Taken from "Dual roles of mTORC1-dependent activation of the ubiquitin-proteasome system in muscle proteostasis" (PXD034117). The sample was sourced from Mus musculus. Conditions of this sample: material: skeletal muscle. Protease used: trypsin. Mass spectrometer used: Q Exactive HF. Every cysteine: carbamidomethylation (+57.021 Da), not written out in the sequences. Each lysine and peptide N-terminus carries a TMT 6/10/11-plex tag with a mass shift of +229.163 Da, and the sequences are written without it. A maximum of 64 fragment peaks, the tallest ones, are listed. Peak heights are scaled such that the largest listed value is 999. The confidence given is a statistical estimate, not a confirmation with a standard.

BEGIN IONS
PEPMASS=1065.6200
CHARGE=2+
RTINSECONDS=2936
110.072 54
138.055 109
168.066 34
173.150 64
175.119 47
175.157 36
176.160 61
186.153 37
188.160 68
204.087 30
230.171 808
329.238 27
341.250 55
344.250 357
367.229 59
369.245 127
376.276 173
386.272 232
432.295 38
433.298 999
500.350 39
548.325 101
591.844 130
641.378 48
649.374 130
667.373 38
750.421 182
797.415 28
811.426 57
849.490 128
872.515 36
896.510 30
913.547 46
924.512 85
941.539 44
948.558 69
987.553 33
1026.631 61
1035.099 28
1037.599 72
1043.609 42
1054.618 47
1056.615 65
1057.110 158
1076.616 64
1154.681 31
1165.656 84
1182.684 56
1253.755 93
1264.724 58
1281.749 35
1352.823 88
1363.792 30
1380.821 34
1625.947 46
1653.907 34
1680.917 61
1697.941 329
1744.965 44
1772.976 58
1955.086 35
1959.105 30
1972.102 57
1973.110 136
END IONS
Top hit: RPNSGSLIQVVTTDGK
Probability: 99%
Alternative assignments: nothing close
PTMs: only the fixed ones | Error: +2.1 ppm | Explained intensity: 72% | From protein: Dihydropteridine reductase (Qdpr, Q8BVI4) | Location: 218-233 | Protein's organism: Mus musculus | Observed mass: 2129.225 Da
Fragment annotation:
230.171 tag ion
376.276 y1+
386.272 b1+
433.298 y2+
548.325 y3+
591.844 b9++
641.378 b10++
649.374 y4+
667.373 b4-NH3+
750.421 y5+
811.426 b6-NH3+
849.490 y6+
913.547 a7+
924.512 b7-NH3+
941.539 b7+
948.558 y7+
1026.631 a8+
1037.599 b8-NH3+
1054.618 b8+
1056.615 precursor-H2O++
1057.110 precursor-NH3++
1076.616 y8+
1154.681 a9+
1165.656 b9-NH3+
1182.684 b9+
1253.755 a10+
1264.724 b10-NH3+
1281.749 b10+
1352.823 a11+
1363.792 b11-NH3+
1380.821 b11+
1680.917 b14-NH3+
1697.941 b14+
1744.965 y15+